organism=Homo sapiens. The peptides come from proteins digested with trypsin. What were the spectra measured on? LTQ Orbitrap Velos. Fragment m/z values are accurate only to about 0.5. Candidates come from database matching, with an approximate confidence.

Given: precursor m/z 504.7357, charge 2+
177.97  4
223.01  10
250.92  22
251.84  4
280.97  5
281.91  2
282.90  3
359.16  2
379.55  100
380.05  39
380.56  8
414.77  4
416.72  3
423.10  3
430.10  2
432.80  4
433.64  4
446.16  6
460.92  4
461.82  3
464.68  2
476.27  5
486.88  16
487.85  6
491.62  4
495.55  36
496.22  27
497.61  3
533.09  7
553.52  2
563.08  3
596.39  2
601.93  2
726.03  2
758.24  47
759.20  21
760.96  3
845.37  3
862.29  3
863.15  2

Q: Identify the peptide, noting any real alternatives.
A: YSPQSSPDK (99%)

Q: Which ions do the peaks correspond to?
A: 223.01 (a2) | 250.92 (b2) | 359.16 (y3) | 379.55 (y7++) | 423.10 (y8++) | 446.16 (y4) | 495.55 (parent-H2O++) | 533.09 (y5) | 563.08 (b5) | 758.24 (y7) | 759.20 (y7 isotope) | 845.37 (y8) | 862.29 (b8)

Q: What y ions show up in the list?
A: y3, y4, y5, y7 and y8.